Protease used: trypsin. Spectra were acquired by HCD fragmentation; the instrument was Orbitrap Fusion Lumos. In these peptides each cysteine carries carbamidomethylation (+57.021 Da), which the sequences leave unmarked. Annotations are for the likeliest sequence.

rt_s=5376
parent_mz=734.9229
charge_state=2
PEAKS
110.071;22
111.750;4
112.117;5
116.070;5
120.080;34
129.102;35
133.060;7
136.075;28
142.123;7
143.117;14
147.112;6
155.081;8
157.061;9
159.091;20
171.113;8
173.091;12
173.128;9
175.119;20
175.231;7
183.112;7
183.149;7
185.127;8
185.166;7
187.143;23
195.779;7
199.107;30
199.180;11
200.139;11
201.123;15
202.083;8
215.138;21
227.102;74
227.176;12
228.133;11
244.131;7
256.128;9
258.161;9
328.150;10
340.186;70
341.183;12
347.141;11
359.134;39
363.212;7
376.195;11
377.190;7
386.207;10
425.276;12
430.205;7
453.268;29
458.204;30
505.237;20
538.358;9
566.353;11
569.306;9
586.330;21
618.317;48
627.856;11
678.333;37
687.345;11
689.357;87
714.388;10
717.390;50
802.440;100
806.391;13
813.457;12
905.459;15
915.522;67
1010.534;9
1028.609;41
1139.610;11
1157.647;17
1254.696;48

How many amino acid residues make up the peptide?
Length: 13 residues.

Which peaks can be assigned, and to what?
175.119 y1
376.195 y3
505.237 y4
618.317 y5
689.357 y6
802.440 y7
915.522 y8
1028.609 y9
1157.647 y10
1254.696 y11
627.856 y11 2+
215.138 b2
187.143 a2
328.150 int. TPE
340.186 int. PEL
453.268 int. PELL
566.353 int. PELLL

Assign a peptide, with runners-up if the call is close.
ITPELLLAIENSR
P(correct): 0.99

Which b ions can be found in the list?
b2.

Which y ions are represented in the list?
y1, y3, y4, y5, y6, y7, y8, y9, y10 and y11.

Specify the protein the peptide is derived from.
Disease resistance protein RLM3 (RLM3, Q9FT77), residues 51 to 63 (not unique: other genes encoding it, 5).